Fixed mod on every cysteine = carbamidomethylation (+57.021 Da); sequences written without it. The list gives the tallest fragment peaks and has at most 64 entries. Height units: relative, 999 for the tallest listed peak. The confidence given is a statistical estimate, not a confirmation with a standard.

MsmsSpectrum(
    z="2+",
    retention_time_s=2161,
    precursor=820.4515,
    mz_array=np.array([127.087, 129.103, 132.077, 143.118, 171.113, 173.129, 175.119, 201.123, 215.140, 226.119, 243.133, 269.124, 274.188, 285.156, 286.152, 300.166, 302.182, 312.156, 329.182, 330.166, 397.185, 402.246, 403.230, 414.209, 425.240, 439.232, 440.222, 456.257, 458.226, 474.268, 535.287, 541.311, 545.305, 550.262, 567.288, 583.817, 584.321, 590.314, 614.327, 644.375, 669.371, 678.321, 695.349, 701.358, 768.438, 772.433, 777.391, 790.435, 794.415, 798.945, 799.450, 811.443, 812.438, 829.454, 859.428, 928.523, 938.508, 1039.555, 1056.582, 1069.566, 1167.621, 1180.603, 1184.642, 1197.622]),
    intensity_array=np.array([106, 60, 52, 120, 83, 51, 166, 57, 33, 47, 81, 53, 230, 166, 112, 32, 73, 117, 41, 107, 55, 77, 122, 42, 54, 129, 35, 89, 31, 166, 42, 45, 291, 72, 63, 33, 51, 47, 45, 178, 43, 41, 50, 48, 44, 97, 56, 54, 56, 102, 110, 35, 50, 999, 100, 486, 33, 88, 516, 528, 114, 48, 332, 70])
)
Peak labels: none
Peptide matches: unidentified
Precursor neutral mass: 1638.888 Da

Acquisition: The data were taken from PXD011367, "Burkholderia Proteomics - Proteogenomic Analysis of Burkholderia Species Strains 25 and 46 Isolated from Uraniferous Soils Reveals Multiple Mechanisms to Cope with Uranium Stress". The sample was taken from Burkholderia sp. H5.7(2011). Sample details: strain: SRS-46; genome: SAMN08567954; material: cells; treatment: untreated (no uranium); dose: 0 µM uranium; time: 1 day; medium: 4 M medium with 0.04% yeast extract. Proteins were cut into peptides with trypsin. Acquisition instrument: Q Exactive.